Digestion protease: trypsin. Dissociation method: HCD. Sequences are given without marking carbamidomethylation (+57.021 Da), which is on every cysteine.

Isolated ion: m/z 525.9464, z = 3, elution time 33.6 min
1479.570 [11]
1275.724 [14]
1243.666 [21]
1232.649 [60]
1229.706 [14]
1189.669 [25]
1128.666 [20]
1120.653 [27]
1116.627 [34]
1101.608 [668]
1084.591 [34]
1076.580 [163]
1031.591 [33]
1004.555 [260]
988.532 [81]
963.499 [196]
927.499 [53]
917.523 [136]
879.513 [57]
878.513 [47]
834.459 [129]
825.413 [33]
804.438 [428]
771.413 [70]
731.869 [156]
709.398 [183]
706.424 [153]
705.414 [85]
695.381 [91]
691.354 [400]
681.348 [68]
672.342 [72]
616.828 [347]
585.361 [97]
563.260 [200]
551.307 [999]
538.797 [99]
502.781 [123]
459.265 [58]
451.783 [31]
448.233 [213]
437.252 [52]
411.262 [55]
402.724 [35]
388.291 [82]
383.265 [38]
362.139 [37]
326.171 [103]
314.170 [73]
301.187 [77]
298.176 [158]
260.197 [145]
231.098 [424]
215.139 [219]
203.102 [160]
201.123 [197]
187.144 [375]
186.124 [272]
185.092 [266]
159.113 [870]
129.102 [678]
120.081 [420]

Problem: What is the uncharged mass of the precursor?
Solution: Take the m/z, subtract 1.00728, multiply what remains by 3, and you get 1574.817 Da.

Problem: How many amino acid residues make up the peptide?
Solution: 13 amino acid residues.

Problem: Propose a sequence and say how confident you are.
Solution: ITEMPSIIKDLCR, 99%

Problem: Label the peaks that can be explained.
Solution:
| m/z | ion |
|---|---|
| 185.092 | PS internal |
| 187.144 | a2 |
| 201.123 | SI internal |
| 203.102 | TE-CO internal |
| 215.139 | b2 |
| 231.098 | TE internal |
| 298.176 | PSI internal |
| 326.171 | b3-H2O |
| 362.139 | TEM internal |
| 402.724 | y6^2 |
| 411.262 | PSII internal |
| 448.233 | y3 |
| 459.265 | y7^2 |
| 502.781 | y8^2 |
| 551.307 | y9^2 |
| 563.260 | y4 |
| 616.828 | y10^2 |
| 672.342 | y11-H2O^2 |
| 681.348 | y11^2 |
| 691.354 | y5 |
| 731.869 | y12^2 |
| 804.438 | y6 |
| 917.523 | y7 |
| 1004.555 | y8 |
| 1084.591 | y9-NH3 |
| 1101.608 | y9 |
| 1232.649 | y10 |

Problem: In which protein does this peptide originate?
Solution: DnaJ homolog subfamily C member 13 (DNAJC13, O75165), residues 1494 to 1506.